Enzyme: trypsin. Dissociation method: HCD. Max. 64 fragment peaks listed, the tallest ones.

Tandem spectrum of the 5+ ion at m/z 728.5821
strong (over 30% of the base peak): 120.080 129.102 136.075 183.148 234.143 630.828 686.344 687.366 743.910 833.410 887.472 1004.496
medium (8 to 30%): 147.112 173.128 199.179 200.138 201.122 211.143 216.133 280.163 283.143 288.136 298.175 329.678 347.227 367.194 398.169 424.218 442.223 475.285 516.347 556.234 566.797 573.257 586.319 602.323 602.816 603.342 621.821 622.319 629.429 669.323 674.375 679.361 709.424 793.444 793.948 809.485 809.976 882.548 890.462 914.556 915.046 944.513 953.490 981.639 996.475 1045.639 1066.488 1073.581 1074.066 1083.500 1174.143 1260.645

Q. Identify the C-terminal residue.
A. K (lysine).

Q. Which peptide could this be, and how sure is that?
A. SKENNIFYSPISITSALGMVLLGAKDNTAQQISK (secure, 99%)

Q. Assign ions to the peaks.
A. [(147.112, "y1"), (234.143, "y2"), (347.227, "y3"), (475.285, "y4"), (603.342, "y5"), (674.375, "y6"), (1004.496, "y9"), (566.797, "y10^2+"), (602.323, "y11^2+"), (1260.645, "y12"), (630.828, "y12^2+"), (687.366, "y13^2+"), (743.910, "y14^2+"), (793.444, "y15^2+"), (887.472, "y17^2+"), (1073.581, "y21^2+"), (216.133, "b2"), (573.257, "b5"), (686.344, "b6"), (833.410, "b7"), (996.475, "b8"), (1083.500, "b9"), (129.102, "y1-H2O"), (586.319, "y5-NH3"), (621.821, "y12-H2O^2+"), (622.319, "y12-NH3^2+"), (556.234, "b5-NH3"), (669.323, "b6-NH3"), (1066.488, "b9-NH3"), (953.490, "b18-NH3^2+"), (173.128, "internal IS-CO"), (183.148, "internal PI-CO"), (200.138, "internal AK"), (201.122, "internal IS"), (211.143, "internal PI"), (280.163, "internal SPI-H2O"), (288.136, "internal GMV"), (298.175, "internal SPI"), (398.169, "internal FYS"), (424.218, "internal IFY"), (120.080, "imm(F)"), (136.075, "imm(Y)"), (793.948, "y15^2+ isotope")]

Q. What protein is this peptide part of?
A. Serpin B4 (SERPINB4, P48594), residues 22 to 55.

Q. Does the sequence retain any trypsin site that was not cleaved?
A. Total missed: 2 (after K2 and K25).

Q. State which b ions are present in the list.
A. b2, b5, b6, b7, b8 and b9.

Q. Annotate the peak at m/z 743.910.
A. You are looking at y14^2+ at m/z 743.910, which corresponds to the last 14 residues (LLGAKDNTAQQISK), charge 2+.